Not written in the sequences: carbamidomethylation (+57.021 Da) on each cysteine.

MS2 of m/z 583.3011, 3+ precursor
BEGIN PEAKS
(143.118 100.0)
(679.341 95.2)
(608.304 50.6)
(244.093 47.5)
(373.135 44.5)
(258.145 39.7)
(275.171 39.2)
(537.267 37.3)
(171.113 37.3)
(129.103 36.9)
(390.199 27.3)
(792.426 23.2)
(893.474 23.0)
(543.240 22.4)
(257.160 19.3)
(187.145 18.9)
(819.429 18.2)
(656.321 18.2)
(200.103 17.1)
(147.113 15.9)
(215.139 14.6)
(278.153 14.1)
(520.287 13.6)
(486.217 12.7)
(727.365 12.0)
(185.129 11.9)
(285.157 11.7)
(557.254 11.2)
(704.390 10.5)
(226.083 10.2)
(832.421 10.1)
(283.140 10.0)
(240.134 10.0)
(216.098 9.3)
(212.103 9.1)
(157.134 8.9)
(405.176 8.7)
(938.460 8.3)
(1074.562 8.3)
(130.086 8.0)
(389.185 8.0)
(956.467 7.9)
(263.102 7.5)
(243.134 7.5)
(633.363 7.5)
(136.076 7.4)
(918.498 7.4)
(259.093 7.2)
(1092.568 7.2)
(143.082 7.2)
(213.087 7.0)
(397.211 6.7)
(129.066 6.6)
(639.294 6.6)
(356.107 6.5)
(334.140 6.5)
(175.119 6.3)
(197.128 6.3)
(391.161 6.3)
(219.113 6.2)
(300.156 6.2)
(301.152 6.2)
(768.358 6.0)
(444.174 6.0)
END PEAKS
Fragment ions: y1-H2O+ (129.103); y1-NH3+ (130.086); int. AA (143.082); a2+ (143.118); y1+ (147.113); int. IA-CO (157.134); b2+ (171.113); int. IA (185.129); int. TL-CO (187.145); int. TL-H2O (197.128); int. AQ (200.103); int. TL (215.139); int. NE-CO (216.098); int. AF (219.113); int. NE-H2O (226.083); int. EI (243.134); int. NE (244.093); a3+ (257.160); y2-NH3+ (258.145); int. EE (259.093); int. FD (263.102); y2+ (275.171); int. AQT-H2O (283.140); b3+ (285.157); int. AQT (301.152); int. AFD (334.140); int. NEE (373.135); y3+ (390.199); int. FDQ (391.161); int. AAFD (405.176); int. NEEI (486.217); y4+ (537.267); b5+ (543.240); y5+ (608.304); b6-NH3+ (639.294); b6+ (656.321); y6+ (679.341); b7+ (727.365); y7+ (792.426); y8+ (893.474); b9-H2O+ (938.460); b9+ (956.467); y10-H2O+ (1074.562); y10+ (1092.568)
Proposed sequence: AVNEEIAQTLAAFDQK
P(correct): 0.99
Alternatives: -
Mods: none
Mass error: +1.5 ppm
Share of listed intensity explained: 84%
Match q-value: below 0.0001
Protein: adenosine deaminase (add, Q1DC52)
Position in protein: 332-347
Measured neutral mass: 1746.881 Da
Order not fixed by the main ion series: A1-V2
Another precursor seems to contribute: FKLDEAQVDAILEMK (3+, m/z 583.98): y2+ (278.153); y5+ (633.363); y7+ (819.429); b7+ (832.421); y8+ (918.498)

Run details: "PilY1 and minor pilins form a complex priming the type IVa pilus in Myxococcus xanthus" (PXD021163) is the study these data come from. Organism of origin: Myxococcus xanthus DK 1622. Conditions of this sample: strain: DK1622 derivative. Digestion of the proteins employed trypsin. Instrument used: Q Exactive.